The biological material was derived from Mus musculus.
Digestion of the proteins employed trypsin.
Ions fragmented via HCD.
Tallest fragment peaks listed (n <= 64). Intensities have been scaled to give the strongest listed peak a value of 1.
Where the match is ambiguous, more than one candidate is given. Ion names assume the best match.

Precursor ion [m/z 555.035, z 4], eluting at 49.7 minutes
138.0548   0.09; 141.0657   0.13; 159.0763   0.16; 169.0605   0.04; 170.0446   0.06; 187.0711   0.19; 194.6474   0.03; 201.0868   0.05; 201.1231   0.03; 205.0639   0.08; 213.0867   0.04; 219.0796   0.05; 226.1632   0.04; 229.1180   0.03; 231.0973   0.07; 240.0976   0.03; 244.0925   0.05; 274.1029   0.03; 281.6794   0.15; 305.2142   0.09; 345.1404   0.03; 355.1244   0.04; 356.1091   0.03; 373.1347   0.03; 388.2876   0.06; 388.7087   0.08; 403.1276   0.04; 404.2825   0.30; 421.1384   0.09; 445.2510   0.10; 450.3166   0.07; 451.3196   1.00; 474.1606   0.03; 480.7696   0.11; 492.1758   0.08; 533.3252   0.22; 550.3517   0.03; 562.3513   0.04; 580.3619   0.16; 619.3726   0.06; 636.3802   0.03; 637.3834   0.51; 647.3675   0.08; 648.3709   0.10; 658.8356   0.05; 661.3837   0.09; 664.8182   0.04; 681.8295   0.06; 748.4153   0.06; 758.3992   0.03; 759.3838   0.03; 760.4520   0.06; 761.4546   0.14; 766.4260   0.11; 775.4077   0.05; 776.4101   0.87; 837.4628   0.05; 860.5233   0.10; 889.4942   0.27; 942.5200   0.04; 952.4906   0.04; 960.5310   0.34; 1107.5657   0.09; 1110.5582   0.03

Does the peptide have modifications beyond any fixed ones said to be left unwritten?
Yes, modified as follows: a TMTpro tag on the N-terminus, oxidation on M7 and a TMTpro tag on K15.

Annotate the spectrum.
y_1 +K[TMTpro]: 451.3196
y_1++: 226.1632
y_2 +E: 580.3619
y_3 +G: 637.3834
y_4 +E: 766.4260
y_5 +A: 837.4628
y_6 +D: 952.4906
y_8 +GT: 1110.5582
y_10++ +AM[Oxidation]: 664.8182
b_1 +[TMTpro]-V: 404.2825
b_2 +E: 533.3252
b_3 +Q: 661.3837
b_4 +D: 776.4101
b_5 +L: 889.4942
b_6 +A: 960.5310
b_7 +M[Oxidation]: 1107.5657
y_2-H2O: 562.3513
y_2-H2O++: 281.6794
y_3-H2O: 619.3726
y_4-H2O: 748.4153
b_4-H2O: 758.3992
b_4-NH3: 759.3838
b_6-H2O: 942.5200
int. GT-H2O: 141.0657
int. GT: 159.0763
int. DA: 187.0711
int. AE: 201.0868
int. DL-CO: 201.1231
int. M[Oxidation]G: 205.0639
int. AM[Oxidation]: 219.0796
int. DL: 229.1180
int. QD: 244.0925
int. GTD: 274.1029
int. GTDA: 345.1404
int. EQD-H2O: 355.1244
int. EQD: 373.1347
int. M[Oxidation]GTD: 421.1384
intact tag: 305.2142

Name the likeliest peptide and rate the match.
[TMTpro]-VEQDLAM[Oxidation]GTDAEGEK[TMTpro] (prob. 99%)

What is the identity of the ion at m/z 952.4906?
The peak at m/z 952.4906 is assigned to y_6, which represents the last 6 residues (DAEGEK), charge 1+.

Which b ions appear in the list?
b1, b2, b3, b4, b5, b6 and b7.

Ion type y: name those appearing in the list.
y1, y2, y3, y4, y5, y6, y8 and y10.

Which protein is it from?
Syntaxin-binding protein 1 (Stxbp1, O08599), residues 368 to 382.